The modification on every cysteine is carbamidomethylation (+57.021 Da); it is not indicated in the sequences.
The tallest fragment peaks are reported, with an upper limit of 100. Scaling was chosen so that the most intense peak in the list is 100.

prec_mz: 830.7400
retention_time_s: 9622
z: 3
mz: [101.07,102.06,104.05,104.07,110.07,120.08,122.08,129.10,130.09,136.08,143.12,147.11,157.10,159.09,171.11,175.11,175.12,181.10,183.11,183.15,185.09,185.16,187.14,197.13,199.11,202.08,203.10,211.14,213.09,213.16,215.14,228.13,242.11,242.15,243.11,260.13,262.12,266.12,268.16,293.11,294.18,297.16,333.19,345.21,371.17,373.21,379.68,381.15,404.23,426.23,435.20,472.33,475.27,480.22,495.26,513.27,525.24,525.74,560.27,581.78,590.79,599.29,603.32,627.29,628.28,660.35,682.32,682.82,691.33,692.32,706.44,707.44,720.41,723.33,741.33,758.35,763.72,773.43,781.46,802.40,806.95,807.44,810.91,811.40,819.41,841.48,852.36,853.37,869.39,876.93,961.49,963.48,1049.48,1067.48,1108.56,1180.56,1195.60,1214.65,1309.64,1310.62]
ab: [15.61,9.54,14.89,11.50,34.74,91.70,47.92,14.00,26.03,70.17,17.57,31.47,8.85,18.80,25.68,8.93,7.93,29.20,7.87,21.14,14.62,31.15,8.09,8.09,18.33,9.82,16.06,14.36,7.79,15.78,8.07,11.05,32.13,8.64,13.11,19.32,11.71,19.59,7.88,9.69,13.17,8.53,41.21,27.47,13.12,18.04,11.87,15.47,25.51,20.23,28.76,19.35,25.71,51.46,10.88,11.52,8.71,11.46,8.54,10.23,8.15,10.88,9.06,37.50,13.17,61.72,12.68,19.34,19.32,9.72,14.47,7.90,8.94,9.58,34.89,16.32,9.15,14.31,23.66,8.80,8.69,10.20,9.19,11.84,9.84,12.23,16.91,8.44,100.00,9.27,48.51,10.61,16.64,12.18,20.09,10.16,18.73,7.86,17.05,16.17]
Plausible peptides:
1. HQDVFNQPTLNSFMGLGQAAWK selected as M+1, 0.90
Monoisotopic mass: 2488.1958 Da
Cleavages seen: 18 of 21
Neutral mass: 2489.198 Da (M+1 peak)
Order not fixed by the main ion series: H1-Q2, P8-T9, M14-G15
Assignments: 147.11 y_1, 333.19 y_2, 404.23 y_3, 475.27 y_4, 603.32 y_5, 660.35 y_6, 773.43 y_7, 961.49 y_9, 1108.56 y_10, 1195.60 y_11, 1309.64 y_12, 810.91 y_15^2, 266.12 b_2, 381.15 b_3, 480.22 b_4, 627.29 b_5, 741.33 b_6, 371.17 b_6^2, 869.39 b_7, 435.20 b_7^2, 1067.48 b_9, 1180.56 b_10, 590.79 b_10^2, 691.33 b_12^2, 129.10 y_1-H2O, 130.09 y_1-NH3, 802.40 y_15-NH3^2, 723.33 b_6-H2O, 852.36 b_7-NH3, 1049.48 b_9-H2O, 525.24 b_9-H2O^2, 581.78 b_10-H2O^2, 682.32 b_12-H2O^2, 682.82 b_12-NH3^2, 599.29 a_5, 143.12 int. GL-CO, 171.11 int. GL, 181.10 int. PT-H2O, 187.14 int. TL-CO, 197.13 int. TL-H2O, 199.11 int. PT, 202.08 int. NS, 215.14 int. TL, 228.13 int. LN, 243.11 int. NQ, 262.12 int. FN, 426.23 int. PTLN, 513.27 int. PTLNS, 101.07 imm(Q), 104.05 imm(M), 110.07 imm(H), 120.08 imm(F), 159.09 imm(W), 525.74 b_9-H2O^2 13C, 811.40 y_15^2 13C

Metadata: Organism(s): Homo sapiens. Conditions of this sample: material: prostate tissue, formalin-fixed paraffin-embedded; method: Super-SILAC spike-in standard, SAX fractionation, Q Exactive; extract: whole cell protein extract, FASP digest. Digestion enzyme: trypsin. Fragmentation mode: HCD.